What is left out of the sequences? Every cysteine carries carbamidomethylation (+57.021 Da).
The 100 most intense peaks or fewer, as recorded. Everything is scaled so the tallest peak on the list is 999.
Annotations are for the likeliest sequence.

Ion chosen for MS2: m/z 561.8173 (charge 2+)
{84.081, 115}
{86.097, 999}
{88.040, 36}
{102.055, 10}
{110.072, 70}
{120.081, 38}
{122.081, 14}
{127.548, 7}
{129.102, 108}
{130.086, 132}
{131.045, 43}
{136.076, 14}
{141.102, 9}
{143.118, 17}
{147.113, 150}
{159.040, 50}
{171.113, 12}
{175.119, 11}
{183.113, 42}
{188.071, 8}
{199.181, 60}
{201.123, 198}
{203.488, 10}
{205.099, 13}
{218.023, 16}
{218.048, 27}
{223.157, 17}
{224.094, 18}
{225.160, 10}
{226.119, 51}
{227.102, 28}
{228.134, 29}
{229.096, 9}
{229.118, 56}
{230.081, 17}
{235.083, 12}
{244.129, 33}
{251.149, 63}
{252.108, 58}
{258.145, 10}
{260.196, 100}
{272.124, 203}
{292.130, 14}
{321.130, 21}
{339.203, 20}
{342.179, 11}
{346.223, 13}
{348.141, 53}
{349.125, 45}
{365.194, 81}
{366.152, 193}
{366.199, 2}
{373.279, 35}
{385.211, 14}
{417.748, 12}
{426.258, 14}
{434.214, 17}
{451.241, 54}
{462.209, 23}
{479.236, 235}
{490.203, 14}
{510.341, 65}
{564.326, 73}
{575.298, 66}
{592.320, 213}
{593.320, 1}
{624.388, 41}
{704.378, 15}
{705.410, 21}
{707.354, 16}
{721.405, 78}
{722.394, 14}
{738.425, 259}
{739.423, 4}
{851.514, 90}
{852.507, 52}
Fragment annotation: 147.113 y1; 260.196 y2; 373.279 y3; 510.341 y4; 624.388 y5; 738.425 y6; 851.514 y7; 426.258 y7^2; 159.040 b1; 272.124 b2; 385.211 b3; 129.102 y1-H2O; 130.086 y1-NH3; 721.405 y6-NH3; 417.748 y7-NH3^2; 131.045 a1; 244.129 a2; 223.157 HI-CO internal; 228.134 LN internal; 251.149 HI internal; 252.108 NH internal; 342.179 LNN internal; 365.194 NHI internal; 366.152 NNH internal; 479.236 LNNH internal; 84.081 imm K-NH3; 86.097 imm L/I; 88.040 imm D; 110.072 imm H; 366.199 NHI internal 13C; 739.423 y6 13C
Candidate: [Carbamyl]-DLLNNHILK - good
Formula: C49H83N15O15; Explained intensity: 70%; Protein: Transforming growth factor-beta-induced protein ig-h3 (Tgfbi, P82198); Residues: 305-313; Neutral mass: 1121.620 Da

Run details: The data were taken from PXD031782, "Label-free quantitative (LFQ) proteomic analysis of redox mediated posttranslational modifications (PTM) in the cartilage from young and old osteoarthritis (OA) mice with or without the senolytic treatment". The analysed material came from Mus musculus. Sample details: strain: C57BL/6; material: knee joint cartilage; health: osteoarthritis (anterior cruciate ligament transection). Protease: trypsin. Instrument used: Q Exactive HF.